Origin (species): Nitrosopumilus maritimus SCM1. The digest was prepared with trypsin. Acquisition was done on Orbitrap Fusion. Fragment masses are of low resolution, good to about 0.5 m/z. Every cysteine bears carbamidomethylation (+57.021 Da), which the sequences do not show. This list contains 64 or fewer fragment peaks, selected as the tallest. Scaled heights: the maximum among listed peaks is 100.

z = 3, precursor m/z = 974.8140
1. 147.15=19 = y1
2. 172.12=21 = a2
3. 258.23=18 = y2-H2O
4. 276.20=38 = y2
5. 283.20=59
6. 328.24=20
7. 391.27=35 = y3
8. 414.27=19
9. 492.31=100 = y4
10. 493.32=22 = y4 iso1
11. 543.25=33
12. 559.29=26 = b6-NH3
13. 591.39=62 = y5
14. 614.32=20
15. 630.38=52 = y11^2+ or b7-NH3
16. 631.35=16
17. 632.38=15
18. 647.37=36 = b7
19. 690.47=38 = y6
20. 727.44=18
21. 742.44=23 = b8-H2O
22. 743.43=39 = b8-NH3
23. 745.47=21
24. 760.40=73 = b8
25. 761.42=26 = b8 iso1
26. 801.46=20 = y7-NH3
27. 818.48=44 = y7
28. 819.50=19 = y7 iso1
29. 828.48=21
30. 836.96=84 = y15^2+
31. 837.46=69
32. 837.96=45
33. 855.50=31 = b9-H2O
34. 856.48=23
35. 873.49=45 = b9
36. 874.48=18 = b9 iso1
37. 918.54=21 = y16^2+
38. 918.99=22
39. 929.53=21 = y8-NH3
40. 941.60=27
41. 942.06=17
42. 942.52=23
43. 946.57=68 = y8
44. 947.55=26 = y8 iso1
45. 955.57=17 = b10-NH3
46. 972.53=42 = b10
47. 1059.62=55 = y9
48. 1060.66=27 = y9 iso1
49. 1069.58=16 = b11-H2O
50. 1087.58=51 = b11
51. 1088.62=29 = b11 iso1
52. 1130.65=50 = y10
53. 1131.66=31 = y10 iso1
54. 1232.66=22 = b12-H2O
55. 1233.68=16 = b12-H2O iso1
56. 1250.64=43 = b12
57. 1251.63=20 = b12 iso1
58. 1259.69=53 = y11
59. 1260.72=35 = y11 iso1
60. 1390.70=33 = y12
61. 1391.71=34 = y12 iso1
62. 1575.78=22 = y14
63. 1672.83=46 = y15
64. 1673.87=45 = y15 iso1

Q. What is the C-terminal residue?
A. Lysine, K.

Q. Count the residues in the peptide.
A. 27 residues long.

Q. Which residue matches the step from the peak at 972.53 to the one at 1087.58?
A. A gap of 115.05 fits aspartate (D), residue mass 115.03.

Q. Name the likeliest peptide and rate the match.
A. QAFGGDAILVDYPGQMEALQQVVTDEK (prob. 99%)

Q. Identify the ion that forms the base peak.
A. The ion y4 accounts for m/z 492.31: the last 4 residues (TDEK), charge 1+.

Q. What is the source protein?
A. Phosphoesterase DHHA1 (Nmar_1098, A9A4L6), residues 80 to 106.

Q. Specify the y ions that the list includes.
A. y1, y2, y3, y4, y5, y6, y7, y8, y9, y10, y11, y12, y14, y15 and y16.

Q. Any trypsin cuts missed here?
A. None.